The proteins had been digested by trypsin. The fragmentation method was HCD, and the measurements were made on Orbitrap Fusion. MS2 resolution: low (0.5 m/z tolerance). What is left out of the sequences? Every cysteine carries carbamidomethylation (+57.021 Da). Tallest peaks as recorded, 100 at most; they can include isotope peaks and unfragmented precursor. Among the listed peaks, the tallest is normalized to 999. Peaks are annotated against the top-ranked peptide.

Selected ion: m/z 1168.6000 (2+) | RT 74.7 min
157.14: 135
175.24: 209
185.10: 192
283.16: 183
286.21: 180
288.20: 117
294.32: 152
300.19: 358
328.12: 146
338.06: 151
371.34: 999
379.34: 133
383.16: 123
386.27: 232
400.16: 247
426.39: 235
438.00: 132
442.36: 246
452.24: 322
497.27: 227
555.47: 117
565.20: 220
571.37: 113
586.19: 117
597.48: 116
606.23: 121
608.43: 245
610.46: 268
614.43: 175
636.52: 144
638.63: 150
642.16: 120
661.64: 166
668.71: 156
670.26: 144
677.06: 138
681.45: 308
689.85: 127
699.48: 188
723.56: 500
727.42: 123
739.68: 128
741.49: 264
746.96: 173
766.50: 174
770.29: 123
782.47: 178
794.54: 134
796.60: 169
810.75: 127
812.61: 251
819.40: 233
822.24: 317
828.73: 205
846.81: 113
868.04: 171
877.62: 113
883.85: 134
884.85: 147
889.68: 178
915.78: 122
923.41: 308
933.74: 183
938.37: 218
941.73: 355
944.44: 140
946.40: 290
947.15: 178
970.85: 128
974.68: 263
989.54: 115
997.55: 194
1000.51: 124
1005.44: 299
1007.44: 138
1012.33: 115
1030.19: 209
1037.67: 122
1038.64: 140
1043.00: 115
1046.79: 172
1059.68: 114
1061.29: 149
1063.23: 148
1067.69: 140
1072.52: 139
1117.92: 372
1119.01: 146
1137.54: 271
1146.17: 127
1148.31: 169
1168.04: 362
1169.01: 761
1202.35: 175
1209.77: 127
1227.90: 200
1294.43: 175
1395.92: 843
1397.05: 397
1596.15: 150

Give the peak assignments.
175.24 y1 +R; 371.34 y3 +PV; 442.36 y4 +A; 555.47 y5 +L; 1059.68 y9; 1227.90 y11 +PA; 614.43 y11(2+); 1395.92 y13 +PA; 185.10 b2 +LA; 300.19 b3 +D; 741.49 b8; 812.61 b9 +A; 941.73 b10 +E; 1038.64 b11 +P; 452.24 b5-H2O; 610.46 b7-H2O; 723.56 b8-H2O; 794.54 b9-H2O; 923.41 b10-H2O; 157.14 a2 or y1-H2O; 1397.05 y13+i

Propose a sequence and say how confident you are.
  LADLGGTLAEPAPATQDCLAPVR | high, 99%

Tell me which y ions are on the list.
y1, y3, y4, y5, y9, y11 and y13.

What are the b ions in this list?
b2, b3, b8, b9, b10 and b11.